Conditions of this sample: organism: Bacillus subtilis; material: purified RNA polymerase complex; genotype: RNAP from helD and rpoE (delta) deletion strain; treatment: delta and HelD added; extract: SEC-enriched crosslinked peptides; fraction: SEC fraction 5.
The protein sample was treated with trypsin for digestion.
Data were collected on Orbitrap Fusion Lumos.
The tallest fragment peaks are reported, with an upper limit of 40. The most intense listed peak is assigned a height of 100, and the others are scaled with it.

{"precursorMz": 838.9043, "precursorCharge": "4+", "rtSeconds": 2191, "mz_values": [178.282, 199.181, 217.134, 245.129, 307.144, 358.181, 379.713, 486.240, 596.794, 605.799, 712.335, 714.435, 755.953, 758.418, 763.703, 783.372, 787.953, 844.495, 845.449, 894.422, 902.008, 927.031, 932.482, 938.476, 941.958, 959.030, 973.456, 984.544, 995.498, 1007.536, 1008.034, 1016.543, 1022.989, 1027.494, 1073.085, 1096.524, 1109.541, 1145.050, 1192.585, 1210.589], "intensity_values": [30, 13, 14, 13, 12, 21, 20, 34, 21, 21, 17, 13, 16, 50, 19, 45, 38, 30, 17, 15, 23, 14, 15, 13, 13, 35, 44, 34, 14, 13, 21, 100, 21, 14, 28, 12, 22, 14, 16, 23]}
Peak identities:
| m/z | ion |
|---|---|
| 307.144 | y2 |
| 894.422 | y17++ |
| 973.456 | y19++ |
| 1022.989 | y20++ |
| 1096.524 | y21++ |
| 1145.050 | y22++ |
| 763.703 | y22+++ |
| 358.181 | int PLM(ox) |
| 486.240 | int PLM(ox)Q |
| 712.335 | int PLM(ox)QPE |
Proposed sequence: (pyro)-QAVPLM(ox)QPEAPFVGTGM(ox)EYVSGKDSGAAVIC(cam)K (low, 60%) or another sequence or form (low, 40%)